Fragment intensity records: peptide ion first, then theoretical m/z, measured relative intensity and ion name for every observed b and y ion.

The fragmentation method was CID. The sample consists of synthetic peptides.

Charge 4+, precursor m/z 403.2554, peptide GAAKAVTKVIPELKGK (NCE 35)
(129.0659, 265) [b(2)] (147.1128, 10) [y(1)] (166.6183, 6) [y(3)++] (192.1235, 1) [y(5)+++] (200.1030, 57) [b(3)] (200.1212, 57) [b(5)++] (204.1343, 149) [y(2)] (223.1603, 999) [y(4)++] (224.4744, 32) [y(6)+++] (243.1535, 8) [b(8)+++]
(249.6554, 3) [b(6)++] (262.1691, 4) [y(7)+++] (276.1764, 3) [b(9)+++] (287.6816, 6) [y(5)++] (295.1919, 12) [y(8)+++] (300.1792, 14) [b(7)++] (328.1979, 26) [b(4)] (332.2292, 216) [y(3)] (336.2080, 345) [y(6)++] (337.8902, 52) [y(9)+++]
(346.2220, 23) [b(11)+++] (364.2267, 18) [b(8)++] (371.5728, 264) [y(10)+++] (389.2362, 220) [b(12)+++] (392.7500, 165) [y(7)++] (399.2350, 2) [b(5)] (413.7609, 52) [b(9)++] (428.2746, 75) [y(12)+++] (442.2842, 100) [y(8)++] (445.3133, 158) [y(4)]
(469.6292, 25) [b(14)+++] (470.3029, 328) [b(10)++] (488.6363, 171) [b(15)+++] (494.6520, 802) [y(14)+++] (498.3035, 145) [b(6)] (506.3317, 78) [y(9)++] (518.3310, 37) [y(15)+++] (518.8293, 116) [b(11)++] (556.8555, 79) [y(10)++] (574.3559, 118) [y(5)]
(583.3506, 872) [b(12)++] (599.3511, 136) [b(7)] (606.3897, 35) [y(11)++] (639.8926, 19) [b(13)++] (641.9083, 115) [y(12)++] (671.4086, 277) [y(6)] (705.9557, 1) [y(13)++] (727.4461, 31) [b(8)] (732.4509, 1) [b(15)++] (741.4743, 5) [y(14)++]
(776.9929, 1) [y(15)++] (784.4927, 18) [y(7)] (826.5145, 14) [b(9)] (883.5612, 16) [y(8)] (939.5986, 34) [b(10)] (1011.6561, 1) [y(9)] (1112.7037, 1) [y(10)]

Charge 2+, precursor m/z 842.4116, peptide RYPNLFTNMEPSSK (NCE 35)
(234.1448, 3) [y(2)] (320.1717, 49) [b(2)] (321.1768, 54) [y(3)] (396.6815, 5) [y(7)++] (418.2296, 338) [y(4)] (447.2053, 10) [y(8)++] (503.7589, 14) [b(8)++] (531.2674, 87) [b(4)] (547.2722, 37) [y(5)] (569.2791, 47) [b(9)++]
(577.2816, 8) [y(10)++] (634.3030, 30) [y(11)++] (644.3515, 229) [b(5)] (678.3127, 79) [y(6)] (682.3268, 48) [b(11)++] (725.8428, 185) [b(12)++] (764.3610, 52) [y(13)++] (769.3588, 254) [b(13)++] (791.4199, 335) [b(6)] (792.3557, 271) [y(7)]
(892.4676, 194) [b(7)] (893.4033, 156) [y(8)] (1006.5105, 98) [b(8)] (1040.4717, 91) [y(9)] (1137.5510, 154) [b(9)] (1153.5558, 45) [y(10)] (1266.5936, 999) [b(10)] (1267.5988, 450) [y(11)] (1363.6464, 110) [b(11)] (1364.6515, 88) [y(12)]
(1450.6783, 74) [b(12)] (1527.7148, 19) [y(13)] (1537.7104, 53) [b(13)]

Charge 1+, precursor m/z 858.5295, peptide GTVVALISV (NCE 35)
(258.1448, 1) [b(3)] (318.2024, 3) [y(3)] (357.2133, 5) [b(4)] (428.2504, 39) [b(5)] (431.2864, 19) [y(4)] (502.3235, 27) [y(5)] (541.3344, 286) [b(6)] (601.3920, 21) [y(6)] (654.4185, 999) [b(7)] (700.4603, 4) [y(7)]
(741.4505, 509) [b(8)] (801.5081, 4) [y(8)]

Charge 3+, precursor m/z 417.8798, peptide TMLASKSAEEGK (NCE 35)
(147.1128, 3) [y(1)] (167.0921, 1) [y(3)++] (204.1343, 15) [y(2)] (233.0954, 102) [b(2)] (267.1319, 1) [y(5)++] (310.6479, 4) [y(6)++] (316.6754, 5) [b(6)++] (333.1768, 5) [y(3)] (346.1795, 21) [b(3)] (360.1915, 2) [b(7)++]
(374.6954, 5) [y(7)++] (395.7100, 4) [b(8)++] (418.2114, 1) [y(8)++] (453.7300, 149) [y(9)++] (460.2313, 2) [b(9)++] (462.2195, 6) [y(4)] (504.2487, 3) [b(5)] (510.2720, 999) [y(10)++] (524.7526, 7) [b(10)++] (533.2566, 8) [y(5)]
(553.2634, 5) [b(11)++] (575.7922, 44) [y(11)++] (620.2886, 15) [y(6)] (632.3436, 3) [b(6)] (719.3756, 1) [b(7)] (748.3835, 1) [y(7)] (790.4128, 1) [b(8)] (835.4156, 1) [y(8)] (906.4527, 1) [y(9)] (919.4553, 1) [b(9)]

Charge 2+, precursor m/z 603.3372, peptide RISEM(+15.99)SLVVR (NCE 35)
(175.1190, 243) [y(1)] (270.1924, 42) [b(2)] (274.1874, 75) [y(2)] (287.1896, 34) [y(5)++] (317.1549, 9) [b(5)++] (357.2245, 82) [b(3)] (360.6709, 28) [b(6)++] (360.7073, 28) [y(6)++] (373.2558, 53) [y(3)] (417.2129, 38) [b(7)++]
(466.7471, 53) [b(8)++] (486.2671, 999) [b(4)] (486.3398, 999) [y(4)] (516.2813, 125) [b(9)++] (525.2866, 35) [y(9)++] (633.3025, 44) [b(5)] (720.3345, 664) [b(6)] (720.4073, 664) [y(6)] (833.4186, 355) [b(7)] (849.4499, 40) [y(7)]
(932.4870, 607) [b(8)] (936.4819, 193) [y(8)] (1031.5554, 844) [b(9)] (1049.5659, 366) [y(9)]

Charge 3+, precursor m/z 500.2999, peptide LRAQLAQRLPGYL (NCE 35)
(171.1184, 1) [b(3)++] (270.1924, 4) [b(2)] (291.6897, 8) [b(5)++] (295.1652, 23) [y(2)] (327.2083, 111) [b(6)++] (341.2296, 3) [b(3)] (352.1867, 2) [y(3)] (359.7159, 3) [y(6)++] (391.2376, 26) [b(7)++] (423.7452, 24) [y(7)++]
(449.2395, 211) [y(4)] (459.2638, 17) [y(8)++] (469.2881, 54) [b(4)] (515.8058, 2) [y(9)++] (525.8302, 395) [b(9)++] (562.3235, 16) [y(5)] (574.3566, 7) [b(10)++] (579.8351, 1) [y(10)++] (582.3722, 22) [b(5)] (602.8673, 191) [b(11)++]
(615.3537, 1) [y(11)++] (653.4093, 14) [b(6)] (684.3989, 999) [b(12)++] (693.4042, 4) [y(12)++] (718.4246, 28) [y(6)] (781.4679, 1) [b(7)] (846.4832, 94) [y(7)] (917.5203, 3) [y(8)] (1030.6044, 1) [y(9)]